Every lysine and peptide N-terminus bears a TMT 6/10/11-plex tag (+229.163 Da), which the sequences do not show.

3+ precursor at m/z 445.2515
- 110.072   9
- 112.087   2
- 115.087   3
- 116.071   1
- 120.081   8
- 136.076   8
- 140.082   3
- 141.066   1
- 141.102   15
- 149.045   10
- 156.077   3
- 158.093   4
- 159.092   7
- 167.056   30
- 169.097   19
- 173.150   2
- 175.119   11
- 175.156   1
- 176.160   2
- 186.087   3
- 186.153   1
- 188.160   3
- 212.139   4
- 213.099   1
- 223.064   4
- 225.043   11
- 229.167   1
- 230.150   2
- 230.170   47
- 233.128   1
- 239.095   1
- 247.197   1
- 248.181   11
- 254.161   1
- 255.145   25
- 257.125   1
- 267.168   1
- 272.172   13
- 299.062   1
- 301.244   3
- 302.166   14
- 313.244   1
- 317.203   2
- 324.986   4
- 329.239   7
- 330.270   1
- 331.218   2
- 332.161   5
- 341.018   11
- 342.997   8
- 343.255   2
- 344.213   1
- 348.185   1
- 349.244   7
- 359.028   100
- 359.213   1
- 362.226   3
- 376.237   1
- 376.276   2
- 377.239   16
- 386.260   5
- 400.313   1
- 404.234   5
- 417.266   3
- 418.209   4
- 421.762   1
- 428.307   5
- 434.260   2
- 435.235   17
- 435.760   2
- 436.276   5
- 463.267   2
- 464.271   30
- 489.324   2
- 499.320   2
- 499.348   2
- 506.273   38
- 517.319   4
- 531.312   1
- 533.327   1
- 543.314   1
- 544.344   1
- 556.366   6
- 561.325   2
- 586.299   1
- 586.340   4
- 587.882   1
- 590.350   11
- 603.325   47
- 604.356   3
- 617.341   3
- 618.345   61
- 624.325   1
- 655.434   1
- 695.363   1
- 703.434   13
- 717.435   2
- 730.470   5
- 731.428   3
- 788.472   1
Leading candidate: FSPGIPAYPR (confidence 0.99)
Mods: only the fixed ones
Molecular formula: C61[13C]4H97N14[15N]O15
Monoisotopic mass: 1332.7393 Da
Precursor mass error: -5.0 ppm
Matched intensity: 56%
Source protein: Coenzyme Q10A (COQ10A, F6UE43)
Position in protein: 179-188
Residues whose order the peaks leave open: none
Ion assignments:
175.119,y1 +R
272.172,y2 +P
435.235,y3 +Y
506.273,y4 +A
603.325,y5 +P
302.166,y5++
377.239,b1 +F
464.271,b2 +S
561.325,b3 +P
618.345,b4 +G
731.428,b5 +I
158.093,y1-NH3
254.161,y2-H2O
255.145,y2-NH3
418.209,y3-NH3
586.299,y5-NH3
543.314,b3-H2O
349.244,a1
436.276,a2
533.327,a3
590.350,a4
703.434,a5
141.102,int(PA-CO)
169.097,int(PA)
332.161,int(PAY)
112.087,imm R-NH3
120.081,imm F
136.076,imm Y
230.170,whole tag

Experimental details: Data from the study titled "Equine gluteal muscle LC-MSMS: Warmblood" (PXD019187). Organism(s): Equus caballus. Recorded for this sample: strain: Warmblood; material: gluteus medius muscle; mixed groups: myofibrillar myopathy and control horses in one TMT10 set; extract: RIPA buffer protein extract, tryptic peptides. Proteolysis was carried out with trypsin. The spectra were recorded on Q Exactive HF.